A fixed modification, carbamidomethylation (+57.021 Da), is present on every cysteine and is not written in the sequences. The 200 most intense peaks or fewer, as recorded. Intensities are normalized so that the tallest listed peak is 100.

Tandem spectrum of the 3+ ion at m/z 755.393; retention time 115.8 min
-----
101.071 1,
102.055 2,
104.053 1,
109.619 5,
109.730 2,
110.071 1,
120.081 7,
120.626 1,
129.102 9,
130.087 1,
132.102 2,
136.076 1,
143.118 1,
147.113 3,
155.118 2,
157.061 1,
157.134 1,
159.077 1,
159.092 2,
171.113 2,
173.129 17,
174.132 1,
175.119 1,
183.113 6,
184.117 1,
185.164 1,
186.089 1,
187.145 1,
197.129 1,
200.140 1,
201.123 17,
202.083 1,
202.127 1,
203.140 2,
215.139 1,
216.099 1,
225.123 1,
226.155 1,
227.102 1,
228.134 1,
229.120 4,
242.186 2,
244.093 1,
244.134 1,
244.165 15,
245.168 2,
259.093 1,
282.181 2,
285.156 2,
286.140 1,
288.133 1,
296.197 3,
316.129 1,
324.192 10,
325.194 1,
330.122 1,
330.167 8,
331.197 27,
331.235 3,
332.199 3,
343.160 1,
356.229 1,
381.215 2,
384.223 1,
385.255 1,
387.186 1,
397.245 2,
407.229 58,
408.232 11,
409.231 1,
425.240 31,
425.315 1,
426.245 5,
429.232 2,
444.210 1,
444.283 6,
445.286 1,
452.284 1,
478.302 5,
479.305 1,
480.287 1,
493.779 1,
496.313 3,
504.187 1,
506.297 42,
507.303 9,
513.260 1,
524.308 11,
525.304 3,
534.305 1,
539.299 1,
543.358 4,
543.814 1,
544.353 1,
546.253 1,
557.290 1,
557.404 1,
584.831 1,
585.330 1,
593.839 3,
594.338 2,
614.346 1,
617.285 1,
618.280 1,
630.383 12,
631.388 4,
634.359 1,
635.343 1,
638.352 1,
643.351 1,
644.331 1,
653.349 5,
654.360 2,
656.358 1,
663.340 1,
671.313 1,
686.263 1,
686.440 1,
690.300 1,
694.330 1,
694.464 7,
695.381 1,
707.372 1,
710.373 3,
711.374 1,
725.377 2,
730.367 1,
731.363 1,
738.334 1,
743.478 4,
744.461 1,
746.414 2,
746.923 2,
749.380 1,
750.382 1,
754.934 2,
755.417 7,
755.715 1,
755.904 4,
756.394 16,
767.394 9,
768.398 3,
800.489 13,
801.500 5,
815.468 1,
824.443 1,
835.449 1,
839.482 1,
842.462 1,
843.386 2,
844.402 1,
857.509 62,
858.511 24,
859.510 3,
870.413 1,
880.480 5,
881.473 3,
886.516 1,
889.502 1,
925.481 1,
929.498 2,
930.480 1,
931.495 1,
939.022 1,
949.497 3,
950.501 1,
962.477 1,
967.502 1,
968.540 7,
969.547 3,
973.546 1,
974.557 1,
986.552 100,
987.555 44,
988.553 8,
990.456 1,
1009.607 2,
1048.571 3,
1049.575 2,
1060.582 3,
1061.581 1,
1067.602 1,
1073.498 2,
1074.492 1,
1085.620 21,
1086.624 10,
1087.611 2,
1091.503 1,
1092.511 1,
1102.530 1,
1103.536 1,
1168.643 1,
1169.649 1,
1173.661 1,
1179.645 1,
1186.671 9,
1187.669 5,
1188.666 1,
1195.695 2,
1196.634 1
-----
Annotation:
102.055: E immonium
120.081: F immonium
132.102: y1
143.118: a2
171.113: b2
203.140: y2
285.156: b3
331.235: y3
356.229: a4
384.223: b4
557.404: y5
686.440: y6
843.386: b9
886.516: y8
990.456: b10
1060.582: y10
1061.581: y10 iso1
1073.498: b11-H2O
1074.492: b11-H2O iso1
1091.503: b11
1092.511: b11 iso1
Best match: VANVESGGEFTISSAEEIIKAL
Est. probability: 90%
Next best: none found
Mods: none | Formula: C99H162N24O36 | Theoretical neutral mass: 2263.1584 Da | Explained intensity: 4% | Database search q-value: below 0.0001 | Observed mass: 2263.157 Da | Order not fixed by the main ion series: V1-A2, E5-E9, A15-E16

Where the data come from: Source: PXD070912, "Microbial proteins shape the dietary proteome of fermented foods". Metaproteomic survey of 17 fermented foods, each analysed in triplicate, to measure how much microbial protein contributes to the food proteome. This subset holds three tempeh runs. The sample: material: tempeh; extract: SDS lysate, S-Trap tryptic peptides. The enzyme used for digestion was trypsin. The measurements used Orbitrap Exploris 480 as the mass spectrometer and HCD for fragmentation.